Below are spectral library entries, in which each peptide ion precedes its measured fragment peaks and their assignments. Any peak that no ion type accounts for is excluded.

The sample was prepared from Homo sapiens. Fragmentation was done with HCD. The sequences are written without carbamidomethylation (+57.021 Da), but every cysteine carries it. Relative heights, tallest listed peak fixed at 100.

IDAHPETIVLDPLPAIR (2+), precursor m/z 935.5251
	110.07 28 H immonium
	175.12 3 y1
	181.11 7 int AH-CO
	209.10 11 int AH
	229.11 2 b2
	409.22 45 a4
	437.21 54 b4
	456.29 5 y4
	663.31 3 b6
	666.43 89 y6
	717.42 6 y13++
	764.36 4 b7
	776.94 5 y14-H2O++
	781.45 8 y7
	785.94 5 y14++
	786.45 7 y14++ 13C
	821.47 10 y15++
	821.97 14 y15++ 13C
	849.44 3 a8
	859.43 2 b8-H2O
	877.43 5 b8
	894.53 12 y8
	927.01 6 p-NH3++
	976.51 5 b9
	993.60 10 y9
	1089.59 2 b10
	1106.67 6 y10
	1204.61 29 b11
	1207.73 5 y11
	1336.79 5 y12
	1433.83 100 y13
Estimated confidence: confident

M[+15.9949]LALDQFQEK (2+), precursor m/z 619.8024
	101.07 6 Q immonium
	120.08 7 F immonium
	129.10 7 y1-H2O
	130.09 6 y1-NH3
	147.11 15 y1
	185.13 4 int LA
	197.13 10 b2-CH4SO
	233.13 100 a2
	244.09 4 int DQ
	258.14 4 y2-H2O
	261.13 45 b2
	268.17 8 b3-CH4SO
	276.16 8 y2
	304.17 4 a3
	332.16 36 b3
	357.18 4 int LDQ
	386.21 4 y3-H2O
	404.21 10 y3
	445.25 4 b4
	551.28 28 y4
	587.81 25 p-CH4SO++
	679.34 10 y5
	794.37 39 y6
	907.45 46 y7
	978.49 72 y8
	1091.57 11 y9
Estimated confidence: fairly confident

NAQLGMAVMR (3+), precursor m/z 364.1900
	143.12 12 int LG-CO
	158.09 14 a2
	171.11 8 int LG
	175.12 35 y1
	186.09 7 b2
	200.10 5 int AQ
	203.12 7 y3++
	214.16 3 int QL-CO
	242.15 4 int QL
	289.13 21 y2-NH3
	297.12 5 b3-NH3
	299.17 4 int QLG
	306.16 67 y2
	314.15 22 b3
	388.20 4 y3-NH3
	405.23 70 y3
	427.23 5 b4
	459.24 4 y4-NH3
	466.24 4 b5-H2O
	467.23 20 b5-NH3
	476.27 100 y4
	484.26 14 b5
	598.27 7 b6-NH3
	607.31 16 y5
	615.29 3 b6
	664.33 19 y6
	777.42 5 y7
Estimated confidence: confident

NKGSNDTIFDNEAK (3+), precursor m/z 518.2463
	120.08 15 F immonium
	129.10 7 y1-H2O
	147.11 3 y1
	218.15 8 y2
	226.12 4 b2-NH3
	230.08 3 int ND
	243.14 4 b2
	244.09 3 int NE
	263.10 3 int FD
	308.64 4 b6++
	315.13 3 int NEA
	329.18 3 y3-H2O
	347.19 3 y3
	350.16 9 b7-H2O++
	350.65 4 b7-NH3++
	359.12 3 int DNE
	359.16 9 b7++
	362.17 9 y6++
	374.13 2 int GSND
	377.15 4 int FDN
	430.16 3 int DNEA
	444.21 3 y4-NH3
	461.23 16 y4
	484.21 2 b5-NH3
	501.24 4 b5
	506.19 6 int FDNE
	559.23 2 y5-NH3
	576.26 26 y5
	598.26 3 b6-H2O
	599.24 3 b6-NH3
	616.27 19 b6
	699.30 24 b7-H2O
	705.32 2 y6-H2O
	706.31 3 y6-NH3
	717.31 29 b7
	723.33 100 y6
	812.39 2 b8-H2O
	830.40 7 b8
	836.41 23 y7
	937.46 2 y8
Estimated confidence: confident